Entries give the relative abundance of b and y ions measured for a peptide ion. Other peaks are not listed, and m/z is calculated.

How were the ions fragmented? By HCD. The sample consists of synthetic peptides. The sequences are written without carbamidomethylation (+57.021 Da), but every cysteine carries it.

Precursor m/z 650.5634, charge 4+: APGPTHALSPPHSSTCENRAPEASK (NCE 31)
147.113  33 (y1);
169.097  24 (b2);
226.119  10 (b3);
234.145  19 (y2);
305.182  29 (y3);
416.719  14 (b9++);
436.733  43 (y8++);
465.246  24 (b10++);
513.772  14 (b11++);
525.239  10 (y14+++);
531.277  14 (y5);
557.590  10 (y15+++);
561.278  19 (b6);
582.301  24 (b12++);
589.941  100 (y16+++);
618.951  14 (y17+++);
675.309  19 (y12++);
680.325  10 (y19+++);
718.825  86 (y13++);
765.691  29 (b22+++);
787.355  57 (y14++);
789.370  14 (b23+++);
792.045  19 (y22+++);
811.052  48 (y23+++);
818.380  14 (b24+++);
832.431  52 (b9);
835.881  81 (y15++);
843.403  24 (y24+++);
884.408  38 (y16++);
927.924  29 (y17++);
984.466  14 (y18++);
1019.984  10 (y19++);
1436.643  10 (y13)

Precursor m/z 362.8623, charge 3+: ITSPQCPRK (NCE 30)
147.113  1 (y1);
215.139  4 (b2);
344.682  3 (y5++);
393.208  100 (y6++);
400.267  16 (y3);
436.724  21 (y7++);
487.248  4 (y8++);
560.297  34 (y4);
688.356  28 (y5);
785.409  36 (y6)

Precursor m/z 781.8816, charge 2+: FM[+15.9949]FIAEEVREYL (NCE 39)
132.102  3 (y1);
295.111  100 (b2);
442.180  29 (b3);
580.309  12 (y4);
679.377  33 (y5);
808.420  19 (y6);
937.463  20 (y7);
1008.500  76 (y8);
1121.584  30 (y9);
1268.652  57 (y10)

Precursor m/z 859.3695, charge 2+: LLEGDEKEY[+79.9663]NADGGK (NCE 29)
147.113  13 (y1);
227.175  60 (b2);
261.156  100 (y3);
356.218  16 (b3);
376.183  39 (y4);
447.220  18 (y5);
528.266  11 (b5);
681.764  62 (y12++);
746.285  42 (y13++);
802.827  40 (y14++);
804.292  22 (y7);
933.335  27 (y8);
1061.430  18 (y9);
1190.473  15 (y10);
1362.521  24 (y12)

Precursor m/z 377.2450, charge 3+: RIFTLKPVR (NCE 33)
175.119  28 (y1);
186.124  9 (y3++);
250.171  2 (y4++);
270.192  9 (b2);
274.187  10 (y2);
371.240  100 (y3);
417.261  15 (b3);
499.335  21 (y4);
518.309  28 (b4);
612.419  5 (y5);
631.393  15 (b5);
713.467  1 (y6);
759.488  3 (b6)

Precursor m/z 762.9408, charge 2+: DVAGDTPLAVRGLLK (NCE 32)
147.113  22 (y1);
215.103  59 (b2);
260.197  11 (y2);
286.140  17 (b3);
343.161  9 (b4);
430.302  5 (y4);
435.300  2 (y8++);
458.188  11 (b5);
483.827  21 (y9++);
534.350  33 (y10++);
559.236  15 (b6);
586.404  9 (y5);
591.864  3 (y11++);
620.375  18 (y12++);
655.893  46 (y13++);
685.472  9 (y6);
705.427  9 (y14++);
756.509  19 (y7);
869.593  7 (y8);
966.646  100 (y9);
1067.693  26 (y10);
1095.579  3 (b11);
1182.720  12 (y11);
1239.742  27 (y12);
1265.685  7 (b13);
1310.779  20 (y13);
1378.769  9 (b14)

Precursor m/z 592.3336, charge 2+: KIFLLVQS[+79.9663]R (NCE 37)
175.119  87 (y1);
242.186  100 (b2);
342.117  12 (y2);
389.255  50 (b3);
502.339  37 (b4);
569.244  37 (y4);
615.423  25 (b5);
682.328  50 (y5);
795.412  37 (y6);
942.481  75 (y7);
1055.565  12 (y8)

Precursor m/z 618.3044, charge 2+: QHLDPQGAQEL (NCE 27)
132.102  21 (y1);
261.145  21 (y2);
266.125  9 (b2);
360.177  7 (b6++);
379.209  10 (b3);
388.688  38 (b7++);
389.203  25 (y3);
424.206  52 (b8++);
460.240  3 (y4);
488.236  33 (b9++);
494.236  41 (b4);
517.262  7 (y5);
552.757  55 (b10++);
591.289  4 (b5);
719.347  54 (b6);
742.373  27 (y7);
776.369  38 (b7);
847.406  100 (b8);
857.400  3 (y8);
970.484  2 (y9);
975.464  75 (b9);
1104.507  16 (b10)